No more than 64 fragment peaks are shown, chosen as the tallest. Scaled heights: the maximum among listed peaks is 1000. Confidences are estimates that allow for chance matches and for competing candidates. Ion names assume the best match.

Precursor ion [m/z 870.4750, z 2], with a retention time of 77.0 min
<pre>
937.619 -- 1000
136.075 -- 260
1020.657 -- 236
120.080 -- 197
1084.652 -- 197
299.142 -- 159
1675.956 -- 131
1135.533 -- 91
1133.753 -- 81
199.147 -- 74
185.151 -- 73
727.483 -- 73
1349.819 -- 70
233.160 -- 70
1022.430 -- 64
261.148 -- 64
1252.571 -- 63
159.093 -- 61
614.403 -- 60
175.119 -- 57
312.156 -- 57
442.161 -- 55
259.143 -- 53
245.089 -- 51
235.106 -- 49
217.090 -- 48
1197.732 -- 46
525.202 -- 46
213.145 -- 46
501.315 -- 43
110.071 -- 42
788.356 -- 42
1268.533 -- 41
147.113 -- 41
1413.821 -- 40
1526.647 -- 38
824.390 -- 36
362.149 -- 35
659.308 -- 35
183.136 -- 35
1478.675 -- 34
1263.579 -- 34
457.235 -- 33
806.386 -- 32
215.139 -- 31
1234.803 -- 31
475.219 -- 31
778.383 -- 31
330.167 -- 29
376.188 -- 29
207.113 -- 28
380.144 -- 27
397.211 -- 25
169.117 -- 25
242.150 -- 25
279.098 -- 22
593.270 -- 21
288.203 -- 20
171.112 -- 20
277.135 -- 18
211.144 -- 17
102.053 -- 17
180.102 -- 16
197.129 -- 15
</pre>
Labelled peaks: {"y1": 175.119, "y2": 288.203, "y4": 501.315, "y5": 614.403, "y6": 727.483, "y8": 937.619, "y9": 1084.652, "y10": 1197.732, "y12": 1413.821, "b3": 442.161, "y9-CH4SO": 1020.657, "y12-CH4SO": 1349.819, "b4-H2O": 525.202, "a2": 299.142, "internal TL-H2O": 197.129, "internal PL": 211.144, "internal TL": 215.139, "internal YD": 279.098, "internal DTL-H2O": 312.156, "internal DTL": 330.167, "internal YDT": 380.144, "Imm-Y": 136.075}
Call: YYDTLM(ox)PLLINVLR (0.99)
Modified residues: oxidation on M6 | Elemental formula: C81H130N18O22S | Monoisotopic mass: 1738.9328 Da | Precursor mass error: +1.5 ppm | Share of listed intensity explained: 56% | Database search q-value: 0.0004

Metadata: Protease: trypsin.